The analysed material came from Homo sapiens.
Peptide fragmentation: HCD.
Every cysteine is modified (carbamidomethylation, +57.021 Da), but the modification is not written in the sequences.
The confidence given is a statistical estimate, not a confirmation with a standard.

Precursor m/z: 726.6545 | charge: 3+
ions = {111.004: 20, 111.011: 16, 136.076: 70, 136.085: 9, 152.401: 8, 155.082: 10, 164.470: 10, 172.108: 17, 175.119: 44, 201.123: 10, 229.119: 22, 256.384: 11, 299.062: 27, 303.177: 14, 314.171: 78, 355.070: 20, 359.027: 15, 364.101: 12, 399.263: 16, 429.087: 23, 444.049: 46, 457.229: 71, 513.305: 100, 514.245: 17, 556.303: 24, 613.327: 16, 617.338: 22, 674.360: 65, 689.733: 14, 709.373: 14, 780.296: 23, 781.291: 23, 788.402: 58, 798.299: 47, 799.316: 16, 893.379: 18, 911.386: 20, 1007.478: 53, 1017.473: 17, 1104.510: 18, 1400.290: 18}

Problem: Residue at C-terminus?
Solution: Arginine, i.e. R.

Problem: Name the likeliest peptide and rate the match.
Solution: DNHSENTLYSNDNGSNLQR
Probability: 99%
Runners-up: none found

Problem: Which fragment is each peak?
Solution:
Y immonium 136.076
y1 175.119
y2 303.177
y5 617.338
y6 674.360
b7-H2O 780.296
y7 788.402
b7 798.299
b8-H2O 893.379
b8 911.386
y9 1017.473
y10 1104.510

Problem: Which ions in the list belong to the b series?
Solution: b7 and b8.